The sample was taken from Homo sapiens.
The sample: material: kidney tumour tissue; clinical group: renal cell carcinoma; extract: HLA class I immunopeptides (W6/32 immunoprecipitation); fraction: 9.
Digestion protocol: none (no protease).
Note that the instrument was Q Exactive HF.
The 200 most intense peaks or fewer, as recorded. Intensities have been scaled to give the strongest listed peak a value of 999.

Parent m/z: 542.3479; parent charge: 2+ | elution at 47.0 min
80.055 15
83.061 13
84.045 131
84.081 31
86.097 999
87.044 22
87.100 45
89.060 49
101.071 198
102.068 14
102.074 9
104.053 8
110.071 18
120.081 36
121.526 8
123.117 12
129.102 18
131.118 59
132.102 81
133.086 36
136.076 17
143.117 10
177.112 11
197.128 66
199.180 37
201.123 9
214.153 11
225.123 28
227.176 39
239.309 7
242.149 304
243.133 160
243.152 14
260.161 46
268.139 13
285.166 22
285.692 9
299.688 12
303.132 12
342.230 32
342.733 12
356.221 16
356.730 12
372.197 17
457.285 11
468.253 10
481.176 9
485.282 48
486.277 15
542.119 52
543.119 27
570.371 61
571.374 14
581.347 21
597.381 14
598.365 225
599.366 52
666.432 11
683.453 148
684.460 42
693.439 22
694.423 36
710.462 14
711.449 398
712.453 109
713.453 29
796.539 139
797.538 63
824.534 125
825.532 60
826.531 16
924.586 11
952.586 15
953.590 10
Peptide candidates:
1) QRSLLLLQL (99%)
PTMs: none | Molecular formula: C49H90N14O13 | Precursor mass error: +0.1 ppm | Explained intensity: 84% | Cleavages seen: 7 of 8 | Source protein: Cation-independent mannose-6-phosphate receptor (IGF2R, P11717) | Residues: 20-28 | Protein's organism: Homo sapiens | Precursor neutral mass: 1082.681 Da | Residues the ladder does not order: Q1-R2
Identified fragments:
imm. Q-NH3	84.05
imm. L/I	86.10
imm. L/I isotope	87.10
a1	101.07
a1 isotope	102.07
y1	132.10
int. LL-CO	199.18
int. SL	201.12
int. LL	227.18
y2-H2O	242.15
y2-NH3	243.13
y2-H2O isotope	243.15
y2	260.16
b2-NH3	268.14
b2	285.17
b5^2+	299.69
y3-NH3	356.22
b3	372.20
a4	457.29
b4-NH3	468.25
b4	485.28
a5	570.37
a5 isotope	571.37
b5	598.37
b5 isotope	599.37
a6	683.45
a6 isotope	684.46
b6-H2O	693.44
b6-NH3	694.42
b6	711.45
b6 isotope	712.45
b6 2nd isotope	713.45
a7	796.54
a7 isotope	797.54
b7	824.53
b7 isotope	825.53
b7 2nd isotope	826.53
b8	952.59
b8 isotope	953.59